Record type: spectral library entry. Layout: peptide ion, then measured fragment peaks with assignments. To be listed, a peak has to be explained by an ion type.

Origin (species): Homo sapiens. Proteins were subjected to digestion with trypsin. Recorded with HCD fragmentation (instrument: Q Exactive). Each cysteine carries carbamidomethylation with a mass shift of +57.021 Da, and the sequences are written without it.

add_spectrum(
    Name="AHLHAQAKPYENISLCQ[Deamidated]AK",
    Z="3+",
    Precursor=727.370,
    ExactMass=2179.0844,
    MZ=[101.071,110.071,129.102,130.086,136.076,147.113,181.108,200.103,200.139,201.123,209.103,218.150,228.134,233.128,251.149,261.123,304.176,322.187,328.197,329.182,390.166,408.198,431.249,459.246,507.220,530.282,617.291,620.308,658.342,662.310,707.337,712.349,729.376,820.429,857.471,929.954,934.467,986.494,1063.502,1323.626],
    height=[5,23,100,16,9,20,13,8,17,5,84,11,7,21,12,10,7,39,6,6,7,7,6,9,9,9,5,6,14,8,24,5,14,7,7,12,9,6,7,19],
    ann=["immonium Q","immonium H","y1-H2O","y1-NH3","immonium Y","y1","a2","AQ internal","y2-H2O","y2-NH3","b2","y2","NI internal","PY-CO internal","HL internal","PY internal","b3-H2O","b3","QAK internal","y3-H2O","PYE internal","HAQA internal","a4","b4","y4","b5","PYENI internal","y5","b6","y11^2+","y6","b7-NH3","b7","y7","b8","y16^2+","y8","y17^2+","y9","y11"]
)
Confidence in the match: 0.99